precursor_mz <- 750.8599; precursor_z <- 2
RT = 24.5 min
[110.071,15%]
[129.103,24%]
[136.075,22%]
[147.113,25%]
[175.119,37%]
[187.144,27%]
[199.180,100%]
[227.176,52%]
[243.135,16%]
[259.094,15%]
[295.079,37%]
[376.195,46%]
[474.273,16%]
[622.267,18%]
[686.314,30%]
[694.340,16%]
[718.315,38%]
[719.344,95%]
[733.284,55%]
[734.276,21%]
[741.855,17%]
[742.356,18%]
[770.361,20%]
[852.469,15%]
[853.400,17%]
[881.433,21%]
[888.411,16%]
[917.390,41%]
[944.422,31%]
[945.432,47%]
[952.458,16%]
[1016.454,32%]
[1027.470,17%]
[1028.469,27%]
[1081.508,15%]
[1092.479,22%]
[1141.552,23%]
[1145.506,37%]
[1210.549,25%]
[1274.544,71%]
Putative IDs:
  ILEEVM(+15.99)ETETYK - high
Molecular formula: C65H105N13O25S; Precursor error: -0.9 ppm; Bonds covered: 6 of 11; Precursor neutral mass: 1499.705 Da
Peaks accounted for: 147.113 is y1; 770.361 is y6; 917.390 is y7; 1016.454 is y8; 1145.506 is y9; 1274.544 is y10; 227.176 is b2; 129.103 is y1-H2O; 952.458 is y8-CH4SO; 1081.508 is y9-CH4SO; 1210.549 is y10-CH4SO; 199.180 is a2; 741.855 is prec-H2O 2+; 742.356 is prec-NH3 2+; 136.075 is Y immonium

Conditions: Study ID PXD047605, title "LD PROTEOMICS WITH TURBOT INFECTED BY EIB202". The origin of the sample is Scophthalmus maximus. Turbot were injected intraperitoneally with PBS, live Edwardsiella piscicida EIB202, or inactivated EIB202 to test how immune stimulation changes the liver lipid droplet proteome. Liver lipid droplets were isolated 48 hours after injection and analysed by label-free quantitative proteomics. Conditions of this sample: material: liver lipid droplets; time: 48 hours post-injection; treatment: PBS injection (control). Digestion enzyme: trypsin. Acquired on Q Exactive HF with HCD.